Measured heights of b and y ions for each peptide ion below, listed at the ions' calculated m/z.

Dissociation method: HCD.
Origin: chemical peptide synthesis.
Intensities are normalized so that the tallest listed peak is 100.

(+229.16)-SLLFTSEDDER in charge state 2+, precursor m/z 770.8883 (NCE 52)
175.1190 84 y1+
304.1616 88 y2+
317.2022 100 b1+
419.1885 9 y3+
430.2863 57 b2+
534.2155 1 y4+
543.3704 29 b3+
690.4388 4 b4+

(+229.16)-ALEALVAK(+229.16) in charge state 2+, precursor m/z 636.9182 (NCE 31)
301.2073 77 b1+
376.2757 70 y1+
414.2914 64 b2+
447.3128 91 y2+
543.3340 80 b3+
546.3813 76 y3+
614.3711 62 b4+
659.4653 70 y4+
727.4551 100 b5+
730.5024 96 y5+
826.5236 92 b6+
859.5450 71 y6+
897.5607 53 b7+
972.6291 61 y7+

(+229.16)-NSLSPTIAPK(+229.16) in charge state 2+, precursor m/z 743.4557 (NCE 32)
344.2131 16 b1+
376.2757 16 y1+
431.2452 25 b2+
473.3285 100 y2+
631.3613 56 b4+
657.4497 6 y4+
758.4974 4 y5+
829.4617 19 b6+
855.5501 43 y6+
942.5822 44 y7+
1013.5829 41 b8+
1055.6663 5 y8+
1142.6982 5 y9+